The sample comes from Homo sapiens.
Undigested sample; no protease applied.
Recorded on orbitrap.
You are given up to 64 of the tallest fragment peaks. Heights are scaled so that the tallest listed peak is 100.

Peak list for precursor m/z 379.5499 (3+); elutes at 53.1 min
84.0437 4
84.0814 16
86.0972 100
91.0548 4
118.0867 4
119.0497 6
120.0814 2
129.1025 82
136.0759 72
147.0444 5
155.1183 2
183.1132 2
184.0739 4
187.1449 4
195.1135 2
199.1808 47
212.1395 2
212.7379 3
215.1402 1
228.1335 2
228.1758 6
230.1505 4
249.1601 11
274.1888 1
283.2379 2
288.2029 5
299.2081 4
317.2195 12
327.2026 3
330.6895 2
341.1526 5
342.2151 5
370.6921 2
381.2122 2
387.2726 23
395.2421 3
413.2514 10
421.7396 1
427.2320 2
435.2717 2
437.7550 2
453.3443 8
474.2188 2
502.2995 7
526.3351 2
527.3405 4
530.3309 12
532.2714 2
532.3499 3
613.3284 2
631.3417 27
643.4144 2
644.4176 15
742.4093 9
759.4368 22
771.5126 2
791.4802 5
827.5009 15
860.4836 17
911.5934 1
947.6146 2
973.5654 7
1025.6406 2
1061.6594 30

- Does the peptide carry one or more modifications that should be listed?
  No reportable modification.

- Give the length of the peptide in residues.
  Residues: 9.

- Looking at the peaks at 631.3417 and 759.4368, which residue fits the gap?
  The two peaks differ by 128.0951; this matches lysine (K), residue mass 128.0950.

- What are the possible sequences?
  YLTKEDLRV [very strong]

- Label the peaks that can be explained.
  84.04 E-H2O immonium, 84.08 K-NH3 immonium, 86.10 L/I immonium, 118.09 y1, 136.08 Y immonium, 187.14 int LT-CO, 212.14 int TK-H2O, 215.14 int LT, 230.15 int TK, 249.16 a2, 274.19 y2, 387.27 y3, 421.74 y7-H2O++, 474.22 int TKED, 502.30 y4, 613.33 y5-H2O, 631.34 y5, 742.41 y6-NH3, 759.44 y6, 860.48 y7, 973.57 y8

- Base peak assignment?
  The identity of the m/z 86.0972 peak is L/I immonium: the immonium ion of leucine or isoleucine.

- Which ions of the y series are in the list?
  y1, y2, y3, y4, y5, y6, y7 and y8.

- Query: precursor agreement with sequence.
  By calculation the m/z is 379.5485, which means an error of +3.6 ppm.